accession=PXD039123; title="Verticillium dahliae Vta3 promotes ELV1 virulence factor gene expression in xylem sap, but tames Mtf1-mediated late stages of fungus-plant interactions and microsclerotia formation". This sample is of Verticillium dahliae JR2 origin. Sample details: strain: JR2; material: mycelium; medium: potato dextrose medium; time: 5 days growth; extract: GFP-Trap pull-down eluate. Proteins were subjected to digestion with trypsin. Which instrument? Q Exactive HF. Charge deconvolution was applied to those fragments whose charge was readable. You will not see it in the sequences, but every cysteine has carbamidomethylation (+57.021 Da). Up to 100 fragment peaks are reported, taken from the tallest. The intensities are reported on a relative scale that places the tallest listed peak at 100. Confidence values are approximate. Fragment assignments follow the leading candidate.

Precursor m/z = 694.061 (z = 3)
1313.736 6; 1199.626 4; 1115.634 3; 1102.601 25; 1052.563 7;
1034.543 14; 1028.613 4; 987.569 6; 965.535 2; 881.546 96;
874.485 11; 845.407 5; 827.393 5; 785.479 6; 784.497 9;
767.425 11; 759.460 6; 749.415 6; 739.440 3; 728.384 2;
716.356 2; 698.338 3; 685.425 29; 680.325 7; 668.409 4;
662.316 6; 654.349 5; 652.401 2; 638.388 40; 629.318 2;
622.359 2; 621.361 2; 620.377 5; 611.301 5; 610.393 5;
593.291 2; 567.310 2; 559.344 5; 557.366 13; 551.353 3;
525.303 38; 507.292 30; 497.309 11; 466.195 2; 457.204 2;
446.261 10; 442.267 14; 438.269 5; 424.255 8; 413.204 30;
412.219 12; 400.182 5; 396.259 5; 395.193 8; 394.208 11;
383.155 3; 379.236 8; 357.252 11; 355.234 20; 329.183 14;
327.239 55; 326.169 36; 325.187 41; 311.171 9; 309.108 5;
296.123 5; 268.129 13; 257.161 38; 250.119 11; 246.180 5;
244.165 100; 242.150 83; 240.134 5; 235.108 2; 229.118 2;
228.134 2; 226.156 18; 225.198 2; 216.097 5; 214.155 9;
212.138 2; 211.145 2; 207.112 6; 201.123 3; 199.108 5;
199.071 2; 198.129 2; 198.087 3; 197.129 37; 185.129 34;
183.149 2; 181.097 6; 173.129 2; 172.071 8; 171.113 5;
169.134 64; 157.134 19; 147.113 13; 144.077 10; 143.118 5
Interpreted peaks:
y1	147.113
y2	244.165
y3	357.252
y5	557.366
y6	685.425
y7	784.497
y8	881.546
y9	1028.613
y12	1313.736
b2	185.129
b3	242.150
b4	355.234
b6	551.353
b8	767.425
b10	965.535
b11	1052.563
b12	1199.626
y2-H2O	226.156
b8-H2O	749.415
b11-H2O	1034.543
a2	157.134
a3	214.155
a4	327.239
int(QSL-H2O)	311.171
int(PVQ)	325.187
int(PVE)	326.169
int(QSL)	329.183
int(PVQS)	412.219
int(PVES)	413.204
int(QSLI)	442.267
int(PVQSL)	525.303
int(PVESPT)	611.301
int(PVQSLI)	638.388
Call: LAGLPVESPTSFPVQSLIPK (prob. 0.95)
Chemical formula: C97H158N22O28
Share of listed intensity explained: 62%